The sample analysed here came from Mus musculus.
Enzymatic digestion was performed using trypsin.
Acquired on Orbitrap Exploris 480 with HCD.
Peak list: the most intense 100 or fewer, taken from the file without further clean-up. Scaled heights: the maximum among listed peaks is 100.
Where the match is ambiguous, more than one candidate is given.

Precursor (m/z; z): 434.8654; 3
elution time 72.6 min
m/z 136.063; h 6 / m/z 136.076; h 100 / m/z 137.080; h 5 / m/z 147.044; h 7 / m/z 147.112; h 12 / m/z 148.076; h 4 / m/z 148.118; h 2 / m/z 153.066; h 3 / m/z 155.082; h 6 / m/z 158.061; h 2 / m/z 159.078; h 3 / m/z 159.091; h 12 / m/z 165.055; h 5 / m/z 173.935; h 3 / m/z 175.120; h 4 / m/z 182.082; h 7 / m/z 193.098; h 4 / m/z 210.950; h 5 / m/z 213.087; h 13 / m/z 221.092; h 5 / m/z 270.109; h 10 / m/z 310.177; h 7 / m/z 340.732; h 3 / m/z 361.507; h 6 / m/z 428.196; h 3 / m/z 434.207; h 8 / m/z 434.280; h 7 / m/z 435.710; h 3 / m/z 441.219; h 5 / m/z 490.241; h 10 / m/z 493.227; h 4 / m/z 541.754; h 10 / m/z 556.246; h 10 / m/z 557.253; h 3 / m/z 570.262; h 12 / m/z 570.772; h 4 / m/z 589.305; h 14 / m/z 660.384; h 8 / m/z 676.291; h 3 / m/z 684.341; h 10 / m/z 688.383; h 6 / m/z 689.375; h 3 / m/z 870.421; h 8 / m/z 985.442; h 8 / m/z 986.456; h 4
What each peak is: y_1 +K at 147.112, y_2 +Y at 310.177, y_3 +M at 441.219, y_4 +D at 556.246, y_5 +K at 684.341, y_6 +W at 870.421, y_7 +D at 985.442, y_7++ at 493.227, y_8++ +P at 541.754, y_8+++ at 361.507, y_9++ +G at 570.262, b_2 +YG at 221.092, a_2 at 193.098, GP internal at 155.082, PD internal at 213.087, GPD internal at 270.109, imm Y at 136.076, imm W at 159.091, imm Y iso1 at 137.080, y_1 iso1 at 148.118, y_4 iso1 at 557.253
Peptide candidates: {"YGPDWKDMYK": 0.99}
Elemental formula: C61H83N13O17S; Error: -0.5 ppm; Explained intensity: 67%; Bonds covered: 9 of 9; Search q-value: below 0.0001; Protein: Beta-hexosaminidase subunit alpha (Hexa, P29416); Order taken from the database: none